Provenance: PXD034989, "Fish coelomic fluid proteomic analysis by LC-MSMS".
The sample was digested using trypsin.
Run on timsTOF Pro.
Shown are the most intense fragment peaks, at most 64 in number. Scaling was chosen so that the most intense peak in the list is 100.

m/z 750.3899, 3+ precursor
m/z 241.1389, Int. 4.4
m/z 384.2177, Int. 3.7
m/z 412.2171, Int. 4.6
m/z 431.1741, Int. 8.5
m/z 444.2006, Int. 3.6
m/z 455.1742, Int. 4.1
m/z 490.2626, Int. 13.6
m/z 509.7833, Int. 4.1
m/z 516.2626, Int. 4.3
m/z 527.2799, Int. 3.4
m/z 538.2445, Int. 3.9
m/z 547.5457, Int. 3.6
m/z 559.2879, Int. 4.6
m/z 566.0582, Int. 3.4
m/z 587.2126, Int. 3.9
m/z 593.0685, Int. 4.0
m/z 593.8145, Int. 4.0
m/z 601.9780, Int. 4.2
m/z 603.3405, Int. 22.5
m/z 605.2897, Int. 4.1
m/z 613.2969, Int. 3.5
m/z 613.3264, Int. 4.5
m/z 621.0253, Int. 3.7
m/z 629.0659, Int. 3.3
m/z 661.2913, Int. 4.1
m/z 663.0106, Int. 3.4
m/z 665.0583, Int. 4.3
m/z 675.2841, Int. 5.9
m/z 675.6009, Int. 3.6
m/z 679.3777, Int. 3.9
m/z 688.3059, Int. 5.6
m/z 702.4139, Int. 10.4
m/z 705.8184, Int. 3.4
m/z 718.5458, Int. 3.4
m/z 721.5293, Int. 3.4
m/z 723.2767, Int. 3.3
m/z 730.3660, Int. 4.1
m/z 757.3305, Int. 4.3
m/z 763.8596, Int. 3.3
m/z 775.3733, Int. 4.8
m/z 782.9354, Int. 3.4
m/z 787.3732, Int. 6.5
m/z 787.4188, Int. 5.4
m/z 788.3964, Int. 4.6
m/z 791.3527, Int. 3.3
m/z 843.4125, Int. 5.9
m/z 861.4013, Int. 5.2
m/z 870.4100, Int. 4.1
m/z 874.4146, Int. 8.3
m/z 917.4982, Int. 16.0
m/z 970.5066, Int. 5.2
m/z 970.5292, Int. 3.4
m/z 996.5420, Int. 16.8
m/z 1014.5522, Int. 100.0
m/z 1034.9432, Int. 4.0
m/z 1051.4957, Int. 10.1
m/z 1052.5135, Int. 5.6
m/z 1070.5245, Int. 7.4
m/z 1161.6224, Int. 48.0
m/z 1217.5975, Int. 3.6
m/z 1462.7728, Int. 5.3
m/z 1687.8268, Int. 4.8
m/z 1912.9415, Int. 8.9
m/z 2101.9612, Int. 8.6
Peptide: GSVLSEDVSLTFPTNVIQGSAK (probable)
Molecular formula: C98H161N25O35; Calculated monoisotopic mass: 2248.1587 Da; Cleavages seen: 9 of 21; Precursor neutral mass: 2248.148 Da
Marked peaks: 412.2171 = int. PTNV; 431.1741 = int. SEDV; 490.2626 = y5; 603.3405 = y6; 679.3777 = y13-H2O 2+; 688.3059 = b7; 702.4139 = y7; 787.3732 = b8; 874.4146 = b9; 917.4982 = y9; 996.5420 = y10-H2O; 1014.5522 = y10; 1070.5245 = b11-H2O; 1161.6224 = y11; 1217.5975 = b12-H2O; 1462.7728 = y14